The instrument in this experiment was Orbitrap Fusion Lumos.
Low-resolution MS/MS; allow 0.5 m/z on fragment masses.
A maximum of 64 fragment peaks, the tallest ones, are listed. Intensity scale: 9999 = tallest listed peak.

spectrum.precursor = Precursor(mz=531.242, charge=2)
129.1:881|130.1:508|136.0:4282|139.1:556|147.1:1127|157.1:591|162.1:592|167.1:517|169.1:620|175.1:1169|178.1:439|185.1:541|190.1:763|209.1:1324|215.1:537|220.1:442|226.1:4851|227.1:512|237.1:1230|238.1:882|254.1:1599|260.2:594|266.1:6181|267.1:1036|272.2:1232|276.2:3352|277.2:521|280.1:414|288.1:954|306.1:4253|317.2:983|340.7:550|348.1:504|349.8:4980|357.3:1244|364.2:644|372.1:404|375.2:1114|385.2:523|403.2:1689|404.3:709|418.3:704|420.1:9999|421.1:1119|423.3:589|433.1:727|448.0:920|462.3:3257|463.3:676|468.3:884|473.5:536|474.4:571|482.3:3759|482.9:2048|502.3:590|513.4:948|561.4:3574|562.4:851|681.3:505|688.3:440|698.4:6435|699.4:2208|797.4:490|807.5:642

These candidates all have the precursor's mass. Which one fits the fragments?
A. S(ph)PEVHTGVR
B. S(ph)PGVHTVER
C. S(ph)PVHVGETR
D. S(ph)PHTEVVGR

Answer: C (S(ph)PVHVGETR).

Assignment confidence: confident, 99%
Ions assigned:
- y1-H2O+, 157.1
- b2-H3PO4+, 167.1
- y1+, 175.1
- a2+, 237.1
- b3-H3PO4+, 266.1
- y5-H2O++, 272.2
- y2+, 276.2
- y6++, 349.8
- b3+, 364.2
- b4-H3PO4+, 403.2
- y8++, 448.0
- y4+, 462.3
- y4+ isotope, 463.3
- parent-H3PO4++, 482.3
- b5-H3PO4+, 502.3
- y5+, 561.4
- y5+ isotope, 562.4
- y6-NH3+, 681.3
- b7-H3PO4+, 688.3
- y6+, 698.4
- y6+ isotope, 699.4
- y7+, 797.4